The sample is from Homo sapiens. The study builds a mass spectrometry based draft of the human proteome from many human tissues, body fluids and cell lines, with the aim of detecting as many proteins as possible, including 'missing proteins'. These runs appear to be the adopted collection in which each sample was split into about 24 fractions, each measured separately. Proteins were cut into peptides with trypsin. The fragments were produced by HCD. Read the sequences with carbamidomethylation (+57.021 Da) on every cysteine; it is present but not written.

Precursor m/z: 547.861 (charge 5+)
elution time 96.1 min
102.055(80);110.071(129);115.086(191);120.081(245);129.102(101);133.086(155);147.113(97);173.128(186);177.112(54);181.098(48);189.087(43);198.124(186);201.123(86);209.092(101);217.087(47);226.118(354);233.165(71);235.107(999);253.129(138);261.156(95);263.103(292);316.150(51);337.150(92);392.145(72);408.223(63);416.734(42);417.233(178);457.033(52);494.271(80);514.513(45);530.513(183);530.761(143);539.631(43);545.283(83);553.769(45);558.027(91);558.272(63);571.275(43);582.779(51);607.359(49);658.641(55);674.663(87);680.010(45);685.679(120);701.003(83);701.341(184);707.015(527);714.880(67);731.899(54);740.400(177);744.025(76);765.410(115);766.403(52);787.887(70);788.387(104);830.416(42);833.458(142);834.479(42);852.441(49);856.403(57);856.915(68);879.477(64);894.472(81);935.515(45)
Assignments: 235.107 = a2+ | 707.015 = y18+++ | 263.103 = b2+ | 120.081 = imm(F) | 740.400 = y12++ | 110.071 = imm(H) | 129.102 = y1-H2O+ | 147.113 = y1+ | 261.156 = y2+ | 674.663 = y17+++ | 545.283 = y4+ | 102.055 = imm(E) | 392.145 = b3+ | 408.223 = y3+ | 852.441 = y14++ | 830.416 = y7+
Shortlist:
1. DFEPQPGNM(ox)SHPRPWLGLDHFNK | 0.99
Modified residues: oxidation on M9 | Molecular formula: C123H175N35O35S | Cleavages seen: 11 of 22 | Protein match: Ubiquitin carboxyl-terminal hydrolase 7 (USP7, Q93009) | Precursor neutral mass: 2734.269 Da | Stretches of unproven order: D1-F2, P4-Q5, G7-M9, S10-H11, P12-L16, G17-D19